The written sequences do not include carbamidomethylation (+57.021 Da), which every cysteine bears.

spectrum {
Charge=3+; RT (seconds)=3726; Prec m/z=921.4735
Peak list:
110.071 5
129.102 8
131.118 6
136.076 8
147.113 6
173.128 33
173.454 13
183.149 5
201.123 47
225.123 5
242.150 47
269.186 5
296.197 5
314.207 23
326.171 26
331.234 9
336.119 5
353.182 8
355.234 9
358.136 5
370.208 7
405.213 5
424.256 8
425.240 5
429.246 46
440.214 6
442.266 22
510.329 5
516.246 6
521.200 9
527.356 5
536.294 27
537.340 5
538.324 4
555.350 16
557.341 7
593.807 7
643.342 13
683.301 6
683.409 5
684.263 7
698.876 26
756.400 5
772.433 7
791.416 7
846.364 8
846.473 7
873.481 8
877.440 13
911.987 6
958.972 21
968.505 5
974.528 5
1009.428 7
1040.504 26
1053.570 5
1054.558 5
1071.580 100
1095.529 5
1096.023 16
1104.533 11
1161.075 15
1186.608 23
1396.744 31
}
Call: SLLQLQYYGDANPLDPTTNTKPNAK
Chance of being right: 99%
Lower-ranked matches: none close
Formula: C122H192N32O41
Calculated monoisotopic mass: 2761.3923 Da
Explained intensity: 86%
Bond coverage: 17 of 24
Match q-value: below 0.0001
From protein: OmpA domain-containing protein (SMUL_1260, A0AA86AN54)
Protein positions: 166-190
Species: Sulfurospirillum multivorans
Labelled peaks:
129.10 → y(1)-18
136.08 → imm Y
147.11 → y(1)
173.13 → a(2)
201.12 → b(2)
242.15 → internal LQ
296.20 → b(3)-18
314.21 → b(3)
326.17 → internal PLD
336.12 → internal YGD
355.23 → internal LLQ
358.14 → internal GDAN
370.21 → internal QLQ
405.21 → internal LQY
424.26 → b(4)-18
425.24 → b(4)-17
429.25 → y(4)
440.21 → internal NPLD
442.27 → b(4)
527.36 → a(5)
536.29 → y(10)^2
537.34 → b(5)-18
538.32 → b(5)-17
555.35 → b(5)
557.34 → y(5)
593.81 → y(11)^2
643.34 → internal PTTNTK
683.41 → b(6)
698.88 → y(13)^2
772.43 → y(7)
791.42 → y(15)^2
846.47 → b(7)
873.48 → y(8)
877.44 → y(17)^2
958.97 → y(18)^2
974.53 → y(9)
1040.50 → y(19)^2
1053.57 → y(10)-18
1054.56 → y(10)-17
1071.58 → y(10)
1095.53 → y(20)-18^2
1096.02 → y(20)-17^2
1104.53 → y(20)^2
1161.08 → y(21)^2
1186.61 → y(11)
1396.74 → y(13)

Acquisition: The study's record names Sulfurospirillum multivorans and Sulfurospirillum cavolei NBRC 109482. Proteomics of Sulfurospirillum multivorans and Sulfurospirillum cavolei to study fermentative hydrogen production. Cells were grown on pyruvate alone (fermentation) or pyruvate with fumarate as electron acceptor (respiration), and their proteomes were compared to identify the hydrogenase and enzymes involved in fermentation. The sample: material: cells; extract: crude extract, short SDS gel cleanup. Enzymatic digestion was performed using trypsin. Precursors were fragmented using HCD; instrument: Orbitrap Fusion.